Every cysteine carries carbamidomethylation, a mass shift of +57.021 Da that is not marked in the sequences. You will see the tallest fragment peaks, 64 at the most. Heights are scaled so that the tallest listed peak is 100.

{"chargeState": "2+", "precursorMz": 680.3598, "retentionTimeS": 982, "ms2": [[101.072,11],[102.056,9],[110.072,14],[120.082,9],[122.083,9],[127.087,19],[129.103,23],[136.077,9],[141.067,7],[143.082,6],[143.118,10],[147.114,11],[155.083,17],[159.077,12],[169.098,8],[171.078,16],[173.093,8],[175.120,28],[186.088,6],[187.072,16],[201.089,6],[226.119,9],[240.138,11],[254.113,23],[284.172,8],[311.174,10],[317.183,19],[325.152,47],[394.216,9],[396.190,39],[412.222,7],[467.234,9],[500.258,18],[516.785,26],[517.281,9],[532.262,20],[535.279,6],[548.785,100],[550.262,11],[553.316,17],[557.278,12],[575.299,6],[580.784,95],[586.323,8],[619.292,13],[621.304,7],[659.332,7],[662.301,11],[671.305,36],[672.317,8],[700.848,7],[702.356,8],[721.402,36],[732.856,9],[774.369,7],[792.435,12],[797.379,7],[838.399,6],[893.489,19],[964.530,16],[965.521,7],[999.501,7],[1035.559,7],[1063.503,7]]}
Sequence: [+27.9949]-GAPAAATAPAPTAHK (prob. 85%)
Modifications: formylation on the N-terminus
Calculated mass: 1358.6943 Da
Precursor error: +7.9 ppm
Explained intensity: 32%
Bond coverage: 9 of 14
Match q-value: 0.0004
Protein: Histone H1.10 (H1-10, Q92522)
Protein's organism: Homo sapiens
Stretches of unproven order: G1-P3, P9-A10, P11-A13
Fragment assignments:
- 110.07: H immonium
- 129.10: y1-H2O
- 147.11: y1
- 226.12: a3
- 254.11: b3
- 284.17: y2
- 311.17: int APAA
- 325.15: b4
- 396.19: b5
- 412.22: int PAAAT
- 550.26: b7-H2O
- 553.32: y5
- 575.30: int PAPTAH
- 621.30: b8-H2O
- 721.40: y7
- 792.44: y8
- 893.49: y9
- 964.53: y10
- 1035.56: y11

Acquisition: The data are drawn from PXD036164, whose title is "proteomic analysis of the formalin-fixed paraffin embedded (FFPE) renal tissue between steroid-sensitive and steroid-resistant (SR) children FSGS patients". The sample comes from Homo sapiens. Sample details: material: kidney biopsy, formalin-fixed paraffin-embedded; clinical group: focal segmental glomerulosclerosis (children). The digesting enzyme was trypsin. Peptides were fragmented with HCD and the spectra were recorded on Q Exactive HF.